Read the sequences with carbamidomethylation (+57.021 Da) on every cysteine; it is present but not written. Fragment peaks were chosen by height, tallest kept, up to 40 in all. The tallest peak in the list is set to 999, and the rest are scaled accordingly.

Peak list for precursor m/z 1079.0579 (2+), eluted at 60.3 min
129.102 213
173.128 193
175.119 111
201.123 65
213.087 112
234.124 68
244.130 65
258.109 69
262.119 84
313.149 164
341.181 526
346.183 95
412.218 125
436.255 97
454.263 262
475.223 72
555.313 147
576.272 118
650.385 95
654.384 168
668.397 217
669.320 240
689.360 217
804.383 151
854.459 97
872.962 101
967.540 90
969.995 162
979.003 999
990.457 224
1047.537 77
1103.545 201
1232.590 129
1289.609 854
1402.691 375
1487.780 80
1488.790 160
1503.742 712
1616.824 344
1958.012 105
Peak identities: {"175.12": "y1 +R", "346.18": "y3 +GN", "475.22": "y4 +E", "576.27": "y5 +T", "689.36": "y6 +L", "804.38": "y7 +D", "990.46": "y8 +W", "1103.55": "y9 +L", "1232.59": "y10 +E", "1289.61": "y11 +G", "1402.69": "y12 +L", "1503.74": "y13 +T", "1616.82": "y14 +L", "872.96": "y15^2 +K", "979.00": "y17^2 +PD", "201.12": "b2 +TV", "654.38": "b6", "970.00": "y17-H2O^2", "454.26": "b9-H2O^2", "173.13": "a2", "213.09": "int(PD)", "244.13": "int(DK)", "341.18": "int(PDK)", "555.31": "int(PDKLT)", "668.40": "int(PDKLTL)"}
Match: TVPDKLTLGELWDLTEGNR (99%)
Formula: C95H153N25O32
Calculated mass: 2156.1113 Da
Matched intensity: 79%
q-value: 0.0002
Neutral mass: 2156.101 Da
Residues whose order the peaks leave open: T1-V2, P3-D4, G17-N18

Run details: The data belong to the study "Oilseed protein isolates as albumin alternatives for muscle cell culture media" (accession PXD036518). Sample conditions: organism: Glycine max; material: soybean protein isolate; extract: alkaline extraction, acid precipitation, soluble at pH 7.2, ultrafiltration 3 kDa. Enzyme: trypsin. Spectra from Orbitrap Exploris 480, fragmentation method HCD.